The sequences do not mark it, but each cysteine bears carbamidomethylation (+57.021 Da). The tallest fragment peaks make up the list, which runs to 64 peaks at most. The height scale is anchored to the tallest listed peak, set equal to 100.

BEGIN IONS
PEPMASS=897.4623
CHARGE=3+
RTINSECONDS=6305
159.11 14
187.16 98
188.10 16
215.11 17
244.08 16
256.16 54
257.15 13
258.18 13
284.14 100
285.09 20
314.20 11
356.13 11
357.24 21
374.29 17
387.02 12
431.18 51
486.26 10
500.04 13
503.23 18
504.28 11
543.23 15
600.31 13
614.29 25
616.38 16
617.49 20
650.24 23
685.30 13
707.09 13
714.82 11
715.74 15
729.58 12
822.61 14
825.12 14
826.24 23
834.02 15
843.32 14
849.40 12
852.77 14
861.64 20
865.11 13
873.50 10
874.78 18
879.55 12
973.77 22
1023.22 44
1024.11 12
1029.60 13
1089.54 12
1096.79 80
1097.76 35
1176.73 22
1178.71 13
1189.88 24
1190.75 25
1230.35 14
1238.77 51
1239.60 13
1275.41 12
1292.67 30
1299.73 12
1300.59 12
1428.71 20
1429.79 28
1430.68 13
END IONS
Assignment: TIPWFVSDTTIHDFNWLIEQVK with an M+1 precursor, 0.80; or another sequence or form, 0.20
Annotation: 159.11 immonium W, 187.16 a2, 215.11 b2, 284.14 a3, 357.24 y3-NH3, 374.29 y3, 486.26 y4-NH3, 503.23 y4, 616.38 y5, 714.82 y11++, 729.58 y6, 973.77 y16++, 1023.22 y17++, 1029.60 y8, 1096.79 y18++, 1176.73 y9, 1189.88 y19++, 1428.71 y11

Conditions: The biological material was derived from Homo sapiens. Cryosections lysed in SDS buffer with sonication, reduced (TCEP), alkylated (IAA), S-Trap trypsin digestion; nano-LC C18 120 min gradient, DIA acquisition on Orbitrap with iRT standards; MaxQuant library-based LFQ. Recorded for this sample: material: skeletal muscle biopsy; clinical group: healthy (no neuromuscular disorder); extract: whole tissue protein lysate, tryptic digest. Proteins were digested with trypsin. Instrument: Orbitrap Fusion Lumos; fragmentation: HCD. Expect fragment mass errors of up to 0.5 m/z.